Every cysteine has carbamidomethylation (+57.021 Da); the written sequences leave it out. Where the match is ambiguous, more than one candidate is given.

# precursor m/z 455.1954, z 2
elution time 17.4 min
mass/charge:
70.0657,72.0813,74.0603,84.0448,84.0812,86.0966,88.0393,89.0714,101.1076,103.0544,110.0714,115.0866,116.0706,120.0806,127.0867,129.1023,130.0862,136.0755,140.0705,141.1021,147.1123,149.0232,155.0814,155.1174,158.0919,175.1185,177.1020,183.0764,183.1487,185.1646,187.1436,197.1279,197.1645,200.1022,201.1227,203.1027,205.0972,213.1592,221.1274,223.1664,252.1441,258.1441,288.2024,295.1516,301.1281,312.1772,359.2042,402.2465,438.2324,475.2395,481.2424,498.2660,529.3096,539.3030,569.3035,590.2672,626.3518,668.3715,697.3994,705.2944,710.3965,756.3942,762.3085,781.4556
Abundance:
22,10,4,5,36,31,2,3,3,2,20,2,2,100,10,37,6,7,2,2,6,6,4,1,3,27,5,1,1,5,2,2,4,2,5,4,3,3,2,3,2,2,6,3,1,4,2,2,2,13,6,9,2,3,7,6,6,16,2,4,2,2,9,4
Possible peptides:
#1 FGDDYHR, probability 99%
Modified residues: none
Elemental formula: C40H52N12O13
Calculated mass: 908.3777 Da
Error: -1.6 ppm
Cleavages seen: 6 of 6
Protein's organism: Schistosoma mansoni
Observed mass: 908.376 Da
Residues the ladder does not order: none
Marked peaks:
88.0393: imm(D)
110.0714: imm(H)
120.0806: imm(F)
136.0755: imm(Y)
158.0919: y1-NH3
175.1185: y1
177.1020: a2
205.0972: b2
295.1516: y2-NH3
301.1281: internal YH
312.1772: y2
475.2395: y3
590.2672: y4
705.2944: y5
762.3085: y6

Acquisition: Organism(s): Schistosoma mansoni. Proteolytic enzyme: trypsin.